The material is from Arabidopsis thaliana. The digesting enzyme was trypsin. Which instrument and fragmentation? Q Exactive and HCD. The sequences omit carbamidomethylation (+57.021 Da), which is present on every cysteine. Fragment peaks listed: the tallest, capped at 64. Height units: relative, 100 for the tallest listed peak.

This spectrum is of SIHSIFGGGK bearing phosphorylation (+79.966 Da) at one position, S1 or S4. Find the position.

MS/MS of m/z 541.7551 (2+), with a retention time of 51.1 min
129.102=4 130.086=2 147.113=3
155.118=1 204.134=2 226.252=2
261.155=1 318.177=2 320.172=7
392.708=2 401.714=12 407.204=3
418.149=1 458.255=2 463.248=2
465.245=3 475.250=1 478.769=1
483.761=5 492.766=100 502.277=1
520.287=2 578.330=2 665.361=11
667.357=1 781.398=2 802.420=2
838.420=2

It is on S1, making the peptide S[+79.9663]IHSIFGGGK. The site that agrees with y8(2+) at 401.714, y7 at 665.361 and y8 at 802.420 is S1 and not S4.

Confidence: 0.99
Identified fragments: y1 147.113; y2 204.134; y3 261.155; y4 318.177; y5 465.245; y6 578.330; y7 665.361; y8 802.420; y8(2+) 401.714; y9(2+) 458.255; b3 418.149; y1-H2O 129.102; y1-NH3 130.086; y8-H2O(2+) 392.708; b3-H3PO4 320.172; b4-H3PO4 407.204; b5-H3PO4 520.287; b6-H3PO4 667.357; b8-H3PO4 781.398; b9-H3PO4 838.420; precursor-H3PO4(2+) 492.766